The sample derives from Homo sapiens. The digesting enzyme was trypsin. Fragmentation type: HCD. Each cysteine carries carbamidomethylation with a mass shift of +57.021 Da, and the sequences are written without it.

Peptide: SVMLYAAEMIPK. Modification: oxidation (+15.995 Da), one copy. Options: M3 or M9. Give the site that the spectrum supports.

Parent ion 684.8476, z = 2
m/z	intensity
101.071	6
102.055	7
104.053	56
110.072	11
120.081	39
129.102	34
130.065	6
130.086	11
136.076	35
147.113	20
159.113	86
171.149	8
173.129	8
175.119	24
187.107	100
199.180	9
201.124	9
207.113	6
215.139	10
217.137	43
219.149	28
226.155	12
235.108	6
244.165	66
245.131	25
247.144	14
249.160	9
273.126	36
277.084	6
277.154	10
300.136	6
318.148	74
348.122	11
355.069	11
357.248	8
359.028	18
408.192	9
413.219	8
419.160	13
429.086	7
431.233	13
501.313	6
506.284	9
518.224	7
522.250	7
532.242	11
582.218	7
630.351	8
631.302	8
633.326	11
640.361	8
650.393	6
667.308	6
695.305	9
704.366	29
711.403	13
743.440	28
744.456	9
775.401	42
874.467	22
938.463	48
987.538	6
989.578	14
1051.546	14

Checked against b3 at 318.148, y7 at 775.401 and y8 at 938.463: M9 fits, no fit for M3. With the modification at M9, the peptide reads SVMLYAAEM[+15.9949]IPK.

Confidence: almost certain
Annotation:
147.113	y1 +K
244.165	y2 +P
357.248	y3 +I
633.326	y5 +EM[+15.9949]
704.366	y6 +A
775.401	y7 +A
938.463	y8 +Y
1051.546	y9 +L
187.107	b2 +SV
318.148	b3 +M
431.233	b4 +L
129.102	y1-H2O
130.086	y1-NH3
226.155	y2-H2O
640.361	y6-CH4SO
711.403	y7-CH4SO
874.467	y8-CH4SO
300.136	b3-H2O
413.219	b4-H2O
159.113	a2
207.113	int YA-CO
217.137	int ML-CO
235.108	int YA
245.131	int ML
249.160	int LY-CO
277.084	int EM[+15.9949]
277.154	int LY
348.122	int AEM[+15.9949]
408.192	int MLY
419.160	int AAEM[+15.9949]
102.055	immonium E
104.053	immonium M
136.076	immonium Y